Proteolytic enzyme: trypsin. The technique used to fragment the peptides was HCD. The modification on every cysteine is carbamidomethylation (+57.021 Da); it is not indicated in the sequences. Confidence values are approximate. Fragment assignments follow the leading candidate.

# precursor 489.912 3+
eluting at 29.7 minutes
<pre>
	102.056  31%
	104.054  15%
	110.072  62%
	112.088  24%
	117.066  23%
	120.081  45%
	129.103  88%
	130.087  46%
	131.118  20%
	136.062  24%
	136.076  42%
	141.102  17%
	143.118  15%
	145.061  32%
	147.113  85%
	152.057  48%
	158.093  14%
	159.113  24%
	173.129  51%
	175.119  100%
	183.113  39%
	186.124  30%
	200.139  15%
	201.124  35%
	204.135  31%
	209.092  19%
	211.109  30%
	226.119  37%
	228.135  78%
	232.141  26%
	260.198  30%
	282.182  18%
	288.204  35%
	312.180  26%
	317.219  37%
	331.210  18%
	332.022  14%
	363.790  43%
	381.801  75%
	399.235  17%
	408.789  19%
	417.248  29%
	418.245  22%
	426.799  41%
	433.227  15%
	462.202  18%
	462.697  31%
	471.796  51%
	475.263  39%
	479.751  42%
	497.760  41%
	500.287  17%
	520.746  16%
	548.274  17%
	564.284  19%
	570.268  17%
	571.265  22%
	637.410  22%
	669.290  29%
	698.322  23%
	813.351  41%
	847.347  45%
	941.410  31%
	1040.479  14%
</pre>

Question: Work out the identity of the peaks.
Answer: 175.119 is y1 +R, 312.180 is y2 +H, 570.268 is y4 +EE, 698.322 is y5 +Q, 813.351 is y6 +D, 941.410 is y7 +Q, 1040.479 is y8 +V, 520.746 is y8++, 571.265 is y9++ +T, 228.135 is b2 +LN, 158.093 is y1-NH3, 462.202 is y7-H2O++, 462.697 is y7-NH3++, 211.109 is b2-NH3, 200.139 is a2, 102.056 is immonium E, 110.072 is immonium H, 112.088 is immonium R-NH3

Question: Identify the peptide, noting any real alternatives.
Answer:
1. LNVTVQDQEEHR (firm, 99%)